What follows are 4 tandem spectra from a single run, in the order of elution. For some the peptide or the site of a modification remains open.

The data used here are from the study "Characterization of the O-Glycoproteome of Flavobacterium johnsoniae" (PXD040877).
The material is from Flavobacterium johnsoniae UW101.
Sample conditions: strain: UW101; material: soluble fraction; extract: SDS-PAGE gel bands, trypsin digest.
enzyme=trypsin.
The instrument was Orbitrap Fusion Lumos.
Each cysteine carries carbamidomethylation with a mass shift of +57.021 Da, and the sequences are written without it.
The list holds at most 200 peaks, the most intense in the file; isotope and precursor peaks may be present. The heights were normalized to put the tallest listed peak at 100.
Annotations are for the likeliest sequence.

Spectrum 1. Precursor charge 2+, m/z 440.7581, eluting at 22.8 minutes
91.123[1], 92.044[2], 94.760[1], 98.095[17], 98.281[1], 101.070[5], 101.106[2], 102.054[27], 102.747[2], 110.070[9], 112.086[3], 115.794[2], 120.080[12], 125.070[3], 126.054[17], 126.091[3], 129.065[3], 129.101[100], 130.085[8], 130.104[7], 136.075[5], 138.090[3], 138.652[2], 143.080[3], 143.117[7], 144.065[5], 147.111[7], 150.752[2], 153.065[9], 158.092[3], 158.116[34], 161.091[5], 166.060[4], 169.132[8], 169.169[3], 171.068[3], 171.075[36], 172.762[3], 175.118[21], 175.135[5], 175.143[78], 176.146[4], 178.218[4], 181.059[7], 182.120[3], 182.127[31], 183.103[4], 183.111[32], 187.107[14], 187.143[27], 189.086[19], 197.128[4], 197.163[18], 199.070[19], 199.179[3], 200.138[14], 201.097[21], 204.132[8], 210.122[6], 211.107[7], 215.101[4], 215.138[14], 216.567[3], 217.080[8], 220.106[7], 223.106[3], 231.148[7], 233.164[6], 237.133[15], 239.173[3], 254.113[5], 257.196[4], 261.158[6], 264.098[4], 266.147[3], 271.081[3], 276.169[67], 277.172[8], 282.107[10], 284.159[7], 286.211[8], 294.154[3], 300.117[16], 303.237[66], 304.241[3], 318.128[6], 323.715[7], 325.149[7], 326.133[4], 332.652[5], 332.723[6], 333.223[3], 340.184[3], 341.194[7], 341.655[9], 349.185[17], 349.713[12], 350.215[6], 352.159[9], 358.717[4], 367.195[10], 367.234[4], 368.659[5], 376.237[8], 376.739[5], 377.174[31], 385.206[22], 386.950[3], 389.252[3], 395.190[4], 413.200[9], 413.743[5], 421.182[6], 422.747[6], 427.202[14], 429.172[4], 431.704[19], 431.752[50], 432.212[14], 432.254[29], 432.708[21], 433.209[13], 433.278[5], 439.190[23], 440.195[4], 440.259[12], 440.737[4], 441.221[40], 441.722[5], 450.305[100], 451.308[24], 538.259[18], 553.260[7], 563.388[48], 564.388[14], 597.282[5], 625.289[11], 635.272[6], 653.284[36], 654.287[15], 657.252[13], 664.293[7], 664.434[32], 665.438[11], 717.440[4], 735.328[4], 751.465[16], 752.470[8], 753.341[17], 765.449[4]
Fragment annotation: y(1) at 147.11, y(2) at 303.24, y(3) at 450.31, y(4) at 563.39, y(5) at 664.43, y(5)++ at 332.72, y(6) at 751.47, y(6)++ at 376.24, b(2) at 217.08, b(3) at 318.13, y(1)-H2O at 129.10, y(1)-NH3 at 130.09, y(2)-NH3 at 286.21, y(3)-NH3 at 433.28, y(5)-H2O++ at 323.72, y(6)-H2O++ at 367.23, b(2)-H2O at 199.07, b(3)-H2O at 300.12, b(4)-H2O at 413.20, a(1) at 102.05, a(2) at 189.09, precursor-H2O++ at 431.75, K immonium at 101.11, F immonium at 120.08, y(1)-H2O 13C at 130.10, y(2) 13C at 304.24, y(5)++ 13C at 333.22, y(6)++ 13C at 376.74, precursor-H2O++ 13C at 432.25, y(3) 13C at 451.31, y(4) 13C at 564.39, y(5) 13C at 665.44, y(6) 13C at 752.47
Likeliest peptide: ESTIFK(me2)K, probable; ESTIFKK(me2), unlikely
Monoisotopic mass: 879.5066 Da | Protein: Putative auto-transporter adhesin head GIN domain-containing protein (Fjoh_0198, A5FNI5) | Protein's organism: Flavobacterium johnsoniae | Precursor neutral mass: 879.502 Da

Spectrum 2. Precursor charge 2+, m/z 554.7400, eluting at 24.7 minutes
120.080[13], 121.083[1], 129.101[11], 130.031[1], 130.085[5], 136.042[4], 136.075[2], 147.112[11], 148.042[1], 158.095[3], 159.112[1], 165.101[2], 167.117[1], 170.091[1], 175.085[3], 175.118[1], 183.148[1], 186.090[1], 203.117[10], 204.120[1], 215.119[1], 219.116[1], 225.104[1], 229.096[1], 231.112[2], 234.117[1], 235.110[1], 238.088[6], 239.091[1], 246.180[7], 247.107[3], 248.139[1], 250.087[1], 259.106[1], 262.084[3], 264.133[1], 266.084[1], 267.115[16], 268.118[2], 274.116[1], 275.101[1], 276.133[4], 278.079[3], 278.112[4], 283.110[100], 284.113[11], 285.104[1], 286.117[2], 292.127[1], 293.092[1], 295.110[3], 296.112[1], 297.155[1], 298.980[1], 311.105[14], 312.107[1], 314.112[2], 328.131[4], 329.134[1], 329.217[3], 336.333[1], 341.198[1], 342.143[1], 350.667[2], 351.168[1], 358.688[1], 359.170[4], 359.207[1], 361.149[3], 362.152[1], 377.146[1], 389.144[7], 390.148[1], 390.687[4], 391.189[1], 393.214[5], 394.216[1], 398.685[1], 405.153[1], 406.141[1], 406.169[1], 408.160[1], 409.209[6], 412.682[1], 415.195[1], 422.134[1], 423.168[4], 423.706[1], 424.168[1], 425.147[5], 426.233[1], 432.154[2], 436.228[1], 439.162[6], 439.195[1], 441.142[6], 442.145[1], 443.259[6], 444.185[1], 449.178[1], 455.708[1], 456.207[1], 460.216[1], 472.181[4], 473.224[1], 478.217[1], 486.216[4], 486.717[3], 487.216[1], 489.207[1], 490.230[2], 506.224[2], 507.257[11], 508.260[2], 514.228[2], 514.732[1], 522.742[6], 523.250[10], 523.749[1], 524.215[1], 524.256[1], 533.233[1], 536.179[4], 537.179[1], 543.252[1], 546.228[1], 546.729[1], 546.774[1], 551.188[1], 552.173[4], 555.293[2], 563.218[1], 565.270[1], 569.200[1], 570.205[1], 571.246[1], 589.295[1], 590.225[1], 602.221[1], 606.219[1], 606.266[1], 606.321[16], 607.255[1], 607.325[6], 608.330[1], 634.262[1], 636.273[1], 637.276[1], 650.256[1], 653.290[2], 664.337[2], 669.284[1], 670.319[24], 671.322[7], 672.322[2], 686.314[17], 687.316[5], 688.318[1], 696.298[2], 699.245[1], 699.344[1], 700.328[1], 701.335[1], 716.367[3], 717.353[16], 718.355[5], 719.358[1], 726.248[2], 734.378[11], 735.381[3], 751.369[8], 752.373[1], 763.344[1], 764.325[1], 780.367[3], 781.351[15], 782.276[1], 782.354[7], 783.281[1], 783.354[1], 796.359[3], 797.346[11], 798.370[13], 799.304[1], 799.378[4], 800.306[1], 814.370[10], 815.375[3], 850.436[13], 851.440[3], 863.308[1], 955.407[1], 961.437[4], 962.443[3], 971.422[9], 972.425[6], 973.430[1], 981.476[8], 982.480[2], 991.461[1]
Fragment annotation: y(1) at 147.11, y(2) at 246.18, y(3) at 409.21, y(4) at 523.25, y(5) at 686.31, y(6) at 814.37, y(7) at 961.44, b(2) at 295.11, b(3) at 423.17, b(6) at 863.31, y(1)-H2O at 129.10, y(1)-NH3 at 130.09, y(4)-NH3 at 506.22, y(5)-NH3 at 669.28, y(6)-NH3 at 797.35, b(2)-CH4SO at 231.11, b(3)-CH4SO at 359.17, b(3)-H2O at 405.15, b(3)-NH3 at 406.14, b(4)-NH3 at 569.20, b(5)-CH4SO at 636.27, b(6)-CH4SO at 799.30, a(2) at 267.12, precursor-CH4SO++ at 522.74, precursor-NH3++ at 546.23, internal NM(diox)V at 377.15, internal QYN at 406.17, internal FQY at 439.20, internal YNM(diox) at 441.14, F immonium at 120.08, Y immonium at 136.08, F immonium 13C at 121.08, a(2) 13C at 268.12, b(2) 13C at 296.11, b(3) 13C at 424.17, internal YNM(diox) 13C at 442.15, y(4) 13C at 524.26, precursor-NH3++ 13C at 546.73, b(4)-NH3 13C at 570.21, b(5)-CH4SO 13C at 637.28, y(5) 13C at 687.32, y(5) 13C2 at 688.32, b(6)-CH4SO 13C at 800.31, y(6) 13C at 815.38, y(7) 13C at 962.44
Likeliest peptide: M(ox)FQYNM(diox)VK, probable
Monoisotopic mass: 1107.4729 Da | Protein: Phosphate acetyltransferase (Fjoh_3529, A5FE25) | Protein's organism: Flavobacterium johnsoniae | Precursor neutral mass: 1107.465 Da

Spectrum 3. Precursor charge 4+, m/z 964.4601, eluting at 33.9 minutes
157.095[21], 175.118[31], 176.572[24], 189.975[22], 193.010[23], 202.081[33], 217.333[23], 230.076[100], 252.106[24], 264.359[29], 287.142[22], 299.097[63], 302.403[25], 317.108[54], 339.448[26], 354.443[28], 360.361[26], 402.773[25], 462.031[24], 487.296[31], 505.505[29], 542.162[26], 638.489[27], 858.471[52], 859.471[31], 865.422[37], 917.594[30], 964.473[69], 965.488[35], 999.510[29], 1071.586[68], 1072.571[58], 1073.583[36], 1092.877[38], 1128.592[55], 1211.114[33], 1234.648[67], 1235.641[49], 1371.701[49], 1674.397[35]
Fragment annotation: y(1) at 175.12, y(5) at 487.30, y(8) at 858.47, y(10) at 1071.59, y(11) at 1234.65, y(12) at 1371.70, b(2) at 230.08, b(3) at 317.11, b(3)-H2O at 299.10, a(2) at 202.08, y(8) 13C at 859.47
Likeliest peptide: NDSYTFLN(deam)TGSPHHVQIVDDLEHYNVKENGAAIR, unlikely; NDSYTFLNTGSPHHVQIVDDLEHYNVKENGAAIR at M+1, unlikely; NDSYTFLNTGSPHHVQ(deam)IVDDLEHYNVKENGAAIR, unlikely; NDSYTFLNTGSPHHVQIVDDLEHYN(deam)VKENGAAIR, unlikely
Precursor neutral mass: 3853.811 Da

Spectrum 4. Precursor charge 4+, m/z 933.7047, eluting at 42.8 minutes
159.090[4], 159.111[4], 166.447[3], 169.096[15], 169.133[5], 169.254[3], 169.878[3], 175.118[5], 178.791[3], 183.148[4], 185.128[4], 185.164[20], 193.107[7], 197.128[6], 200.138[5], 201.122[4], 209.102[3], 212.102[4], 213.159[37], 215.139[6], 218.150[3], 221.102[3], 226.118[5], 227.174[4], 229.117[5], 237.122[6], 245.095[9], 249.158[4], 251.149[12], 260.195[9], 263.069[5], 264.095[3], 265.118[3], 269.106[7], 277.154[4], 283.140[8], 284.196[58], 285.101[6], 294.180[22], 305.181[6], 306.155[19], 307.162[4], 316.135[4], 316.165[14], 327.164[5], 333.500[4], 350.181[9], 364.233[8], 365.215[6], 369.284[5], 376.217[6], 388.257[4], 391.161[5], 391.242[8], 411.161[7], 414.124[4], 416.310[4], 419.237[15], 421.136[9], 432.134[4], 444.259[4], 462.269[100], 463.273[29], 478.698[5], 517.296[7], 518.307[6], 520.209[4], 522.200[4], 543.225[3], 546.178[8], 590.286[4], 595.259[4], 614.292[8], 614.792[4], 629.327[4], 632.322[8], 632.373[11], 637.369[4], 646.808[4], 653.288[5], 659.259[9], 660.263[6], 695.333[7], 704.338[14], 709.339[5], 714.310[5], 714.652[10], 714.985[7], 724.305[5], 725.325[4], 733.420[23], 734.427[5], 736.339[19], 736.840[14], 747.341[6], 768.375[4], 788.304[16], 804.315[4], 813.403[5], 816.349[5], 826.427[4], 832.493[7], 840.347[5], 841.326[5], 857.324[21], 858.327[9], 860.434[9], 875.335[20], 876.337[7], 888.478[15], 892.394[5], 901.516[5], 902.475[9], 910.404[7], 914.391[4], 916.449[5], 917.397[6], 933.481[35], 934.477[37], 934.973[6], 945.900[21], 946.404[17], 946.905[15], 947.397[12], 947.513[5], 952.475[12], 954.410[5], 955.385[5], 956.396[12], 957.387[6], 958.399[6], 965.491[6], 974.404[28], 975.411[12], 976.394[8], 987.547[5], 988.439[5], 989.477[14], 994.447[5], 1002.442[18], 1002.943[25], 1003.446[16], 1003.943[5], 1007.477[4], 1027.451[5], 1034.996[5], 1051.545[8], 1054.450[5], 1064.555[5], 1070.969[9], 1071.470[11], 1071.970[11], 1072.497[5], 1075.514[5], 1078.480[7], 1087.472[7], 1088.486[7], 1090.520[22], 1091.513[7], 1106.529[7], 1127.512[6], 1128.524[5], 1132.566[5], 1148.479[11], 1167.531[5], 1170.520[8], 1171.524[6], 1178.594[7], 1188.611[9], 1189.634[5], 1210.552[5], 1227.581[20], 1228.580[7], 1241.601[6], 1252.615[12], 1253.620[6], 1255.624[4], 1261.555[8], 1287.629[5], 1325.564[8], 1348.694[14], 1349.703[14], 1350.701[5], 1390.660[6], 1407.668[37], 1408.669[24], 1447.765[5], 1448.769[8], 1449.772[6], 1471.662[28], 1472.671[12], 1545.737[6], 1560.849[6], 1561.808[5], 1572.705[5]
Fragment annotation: y(2) at 294.18, y(3) at 365.22, y(4) at 462.27, y(6) at 632.37, y(7) at 733.42, y(8) at 832.49, y(9) at 947.51, y(12) at 1252.62, b(2) at 269.11, b(3) at 432.13, b(4) at 546.18, b(5) at 659.26, b(6) at 788.30, b(7) at 875.34, b(8) at 974.40, b(16)++ at 945.90, b(17)++ at 1002.44, b(18)++ at 1070.97, b(18)+++ at 714.31, b(19)++ at 1127.51, y(2)-NH3 at 277.15, y(4)-H2O at 444.26, b(3)-H2O at 414.12, b(7)-H2O at 857.32, b(8)-H2O at 956.40, b(8)-H2O++ at 478.70, b(10)-H2O at 1170.52, a(8) at 946.40, internal PAF at 316.17, internal IHL at 364.23, internal M(diox)NL at 391.16, internal GTHD at 411.16, internal TGM(ox)D at 421.14, internal M(diox)NLE at 520.21, internal MM(diox)NL at 522.20, y(4) 13C at 463.27, b(5) 13C at 660.26, y(7) 13C at 734.43, b(7)-H2O 13C at 858.33, b(7) 13C at 876.34, b(8) 13C at 975.41, b(17)++ 13C at 1002.94, b(17)++ 13C2 at 1003.45, b(17)++ 13C3 at 1003.94, b(18)++ 13C at 1071.47, b(18)++ 13C2 at 1071.97, b(10)-H2O 13C at 1171.52, y(12) 13C at 1253.62
Likeliest peptide: HMM(diox)NLESVITYEGTHDIHLLITGM(ox)DVTGIPAFK, probable; HM(diox)MNLESVITYEGTHDIHLLITGM(ox)DVTGIPAFK, unlikely
Monoisotopic mass: 3730.8045 Da | Protein: glutaryl-CoA dehydrogenase (ETF) (Fjoh_1290, A5FKE5) | Protein's organism: Flavobacterium johnsoniae | Precursor neutral mass: 3730.790 Da